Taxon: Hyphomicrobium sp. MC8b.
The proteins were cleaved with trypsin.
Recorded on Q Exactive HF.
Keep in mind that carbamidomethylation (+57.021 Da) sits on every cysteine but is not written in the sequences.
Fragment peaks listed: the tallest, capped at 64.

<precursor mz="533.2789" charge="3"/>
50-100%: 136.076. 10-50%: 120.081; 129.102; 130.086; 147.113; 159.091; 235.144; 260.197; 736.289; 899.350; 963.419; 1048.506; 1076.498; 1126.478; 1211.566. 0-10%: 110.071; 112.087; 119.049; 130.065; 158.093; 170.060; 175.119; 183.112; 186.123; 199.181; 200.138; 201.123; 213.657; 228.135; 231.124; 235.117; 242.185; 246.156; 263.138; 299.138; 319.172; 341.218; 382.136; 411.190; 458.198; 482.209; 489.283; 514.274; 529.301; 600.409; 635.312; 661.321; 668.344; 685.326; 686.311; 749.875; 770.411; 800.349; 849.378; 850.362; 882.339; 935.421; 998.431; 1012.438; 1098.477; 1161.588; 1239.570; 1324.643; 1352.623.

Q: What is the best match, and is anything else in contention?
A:
#1 VYYDRDADINLIK (99%)

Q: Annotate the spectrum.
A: 112.09 is R-NH3 immonium | 129.10 is y1-H2O+ | 130.09 is y1-NH3+ | 136.08 is Y immonium | 147.11 is y1+ | 200.14 is int(IN-CO) | 228.14 is int(IN) | 235.14 is a2+ | 242.19 is y2-H2O+ | 260.20 is y2+ | 263.14 is b2+ | 341.22 is int(INL) | 458.20 is int(DRDA) | 529.30 is y9++ | 600.41 is y5+ | 668.34 is y11++ | 749.88 is y12++ | 998.43 is b8+

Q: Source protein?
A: Ketol-acid reductoisomerase (NADP(+)) (ilvC, A0A1I7N3V1, Hyphomicrobium facile), residues 3 to 15 (not unique: other genes encoding it, 1).